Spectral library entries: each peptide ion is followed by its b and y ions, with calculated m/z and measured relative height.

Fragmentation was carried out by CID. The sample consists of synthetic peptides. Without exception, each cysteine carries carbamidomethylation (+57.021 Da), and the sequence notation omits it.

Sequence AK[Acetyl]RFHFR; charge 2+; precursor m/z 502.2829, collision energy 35
829.447 (100) = b6; 762.416 (7) = y5; 682.378 (61) = b5; 606.315 (82) = y4
545.319 (16) = b4; 466.764 (6) = y6++; 459.246 (43) = y3; 415.227 (70) = b6++
398.251 (44) = b3; 381.712 (21) = y5++; 341.693 (35) = b5++; 322.187 (45) = y2
303.661 (5) = y4++; 242.150 (24) = b2; 175.119 (59) = y1

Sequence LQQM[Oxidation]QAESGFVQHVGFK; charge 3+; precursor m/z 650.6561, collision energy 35
1235.573 (1) = b11; 1136.504 (2) = b10; 1105.579 (4) = y10; 1018.547 (4) = y9
989.436 (6) = b9; 961.525 (3) = y8; 932.414 (1) = b8; 918.939 (2) = y16++
902.428 (4) = b16++; 854.909 (100) = y15++; 845.382 (15) = b7; 828.894 (4) = b15++
814.457 (15) = y7; 800.383 (5) = b14++; 790.880 (25) = y14++; 750.849 (3) = b13++
717.362 (8) = y13++; 716.340 (8) = b6; 715.389 (11) = y6; 617.814 (7) = y11++
587.330 (11) = y5; 553.293 (15) = y10++; 517.244 (4) = b4; 509.777 (4) = y9++
481.266 (3) = y8++; 450.271 (6) = y4; 407.732 (3) = y7++; 370.208 (3) = b3
351.203 (6) = y3; 294.181 (2) = y2; 242.150 (12) = b2; 225.639 (4) = y4++

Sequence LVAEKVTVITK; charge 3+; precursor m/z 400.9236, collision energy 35
544.340 (5) = y10++; 527.829 (5) = b10++; 494.806 (100) = y9++; 460.313 (2) = y4
459.287 (2) = y8++; 394.766 (4) = y7++; 213.160 (9) = b2

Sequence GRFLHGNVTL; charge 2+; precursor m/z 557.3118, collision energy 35
900.494 (2) = y8; 881.474 (17) = b8; 782.406 (8) = b7; 753.425 (1) = y7
668.363 (5) = b6; 640.341 (13) = y6; 611.341 (35) = b5; 528.801 (1) = y9++
503.282 (5) = y5; 491.764 (70) = b9++; 474.282 (22) = b4; 446.261 (2) = y4
441.241 (100) = b8++; 391.706 (48) = b7++; 361.198 (2) = b3; 334.685 (2) = b6++
332.218 (2) = y3; 306.174 (2) = b5++; 233.150 (9) = y2; 214.130 (2) = b2

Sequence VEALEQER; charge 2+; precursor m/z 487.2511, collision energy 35
874.427 (4) = y7; 799.383 (3) = b7; 745.384 (100) = y6; 674.347 (22) = y5
670.341 (4) = b6; 561.263 (32) = y4; 542.282 (5) = b5; 437.717 (4) = y7++
432.220 (12) = y3; 413.239 (11) = b4; 373.196 (7) = y6++; 304.162 (8) = y2
300.155 (19) = b3; 229.118 (39) = b2; 175.119 (2) = y1

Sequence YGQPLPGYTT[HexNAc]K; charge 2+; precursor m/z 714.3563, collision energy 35
1207.620 (7) = y9; 1079.562 (100) = y8; 982.509 (3) = y7; 977.473 (1) = b9
876.425 (56) = b8; 869.425 (55) = y6; 772.372 (3) = y5; 656.340 (4) = b6
632.825 (1) = y10++; 604.314 (32) = y9++; 559.287 (47) = b5; 552.288 (4) = y3
540.285 (6) = y8++; 446.203 (2) = b4; 349.151 (45) = b3; 221.092 (3) = b2

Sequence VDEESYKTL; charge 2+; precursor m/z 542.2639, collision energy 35
984.452 (34) = y8; 869.425 (100) = y7; 851.378 (6) = b7; 740.383 (42) = y6
723.283 (3) = b6; 611.340 (48) = y5; 560.220 (3) = b5; 524.308 (45) = y4
492.730 (8) = y8++; 476.717 (5) = b8++; 473.188 (12) = b4; 435.216 (16) = y7++
426.193 (5) = b7++; 361.245 (16) = y3; 344.145 (11) = b3; 215.103 (39) = b2

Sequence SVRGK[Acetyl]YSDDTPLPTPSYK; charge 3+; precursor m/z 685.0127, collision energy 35
1361.670 (3) = b12; 1151.533 (44) = b10; 1118.573 (2) = y10; 1050.485 (6) = b9
1003.546 (3) = y9; 953.963 (5) = b17++; 935.458 (7) = b8; 933.965 (2) = y16++
902.498 (84) = y8; 872.431 (2) = b16++; 855.915 (1) = y15++; 820.431 (3) = b7
805.445 (11) = y7; 780.389 (14) = b14++; 742.351 (2) = y13++; 733.399 (7) = b6
729.865 (1) = b13++; 692.361 (65) = y6; 660.820 (3) = y12++; 624.796 (7) = b11++
617.304 (2) = y11++; 595.309 (3) = y5; 576.270 (100) = b10++; 570.336 (5) = b5
559.790 (1) = y10++; 525.746 (9) = b9++; 502.277 (9) = y9++; 494.261 (22) = y4
468.233 (4) = b8++; 451.753 (62) = y8++; 410.719 (2) = b7++; 397.208 (2) = y3
367.203 (1) = b6++; 346.684 (10) = y6++; 343.209 (2) = b3; 310.176 (1) = y2